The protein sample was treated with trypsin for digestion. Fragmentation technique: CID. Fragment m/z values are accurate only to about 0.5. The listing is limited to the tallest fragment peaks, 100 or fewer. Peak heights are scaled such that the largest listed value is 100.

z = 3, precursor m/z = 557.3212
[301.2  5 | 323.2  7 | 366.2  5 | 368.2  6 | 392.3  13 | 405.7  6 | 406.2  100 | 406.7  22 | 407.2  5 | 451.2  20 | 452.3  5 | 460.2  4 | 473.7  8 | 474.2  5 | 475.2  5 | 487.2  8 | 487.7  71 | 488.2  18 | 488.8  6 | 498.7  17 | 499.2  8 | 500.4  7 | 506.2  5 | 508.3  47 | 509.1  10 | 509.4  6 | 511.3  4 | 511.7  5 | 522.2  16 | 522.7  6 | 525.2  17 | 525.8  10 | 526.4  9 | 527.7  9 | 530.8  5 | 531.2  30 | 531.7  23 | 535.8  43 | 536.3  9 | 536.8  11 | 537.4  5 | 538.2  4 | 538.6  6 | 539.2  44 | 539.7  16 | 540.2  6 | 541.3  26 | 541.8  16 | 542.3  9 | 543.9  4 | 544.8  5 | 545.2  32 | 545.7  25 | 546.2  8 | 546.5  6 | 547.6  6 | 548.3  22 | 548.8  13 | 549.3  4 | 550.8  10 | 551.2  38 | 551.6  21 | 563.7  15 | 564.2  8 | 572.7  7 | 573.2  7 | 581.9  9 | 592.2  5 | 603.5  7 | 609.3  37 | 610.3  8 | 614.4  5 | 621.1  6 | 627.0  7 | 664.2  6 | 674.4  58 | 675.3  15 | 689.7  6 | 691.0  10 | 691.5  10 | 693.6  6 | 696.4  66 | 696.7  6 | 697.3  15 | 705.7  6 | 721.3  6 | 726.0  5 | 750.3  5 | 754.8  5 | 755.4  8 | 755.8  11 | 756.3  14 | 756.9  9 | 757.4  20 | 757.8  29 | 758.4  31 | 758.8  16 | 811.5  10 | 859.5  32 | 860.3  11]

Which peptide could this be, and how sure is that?
1) [TMTpro]-LNAAHYSTGK[TMTpro] [0.99]

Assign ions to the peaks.
406.2 [b5++] | 451.2 [y1+] | 452.3 [y1+ iso1] | 487.7 [b6++] | 498.7 [y6++] | 508.3 [y2+] | 531.2 [b7++] | 551.6 [precursor-H2O+++] | 581.9 [b8++] | 609.3 [y3+] | 674.4 [b4+] | 675.3 [b4+ iso1] | 696.4 [y4+] | 811.5 [b5+] | 859.5 [y5+] | 860.3 [y5+ iso1]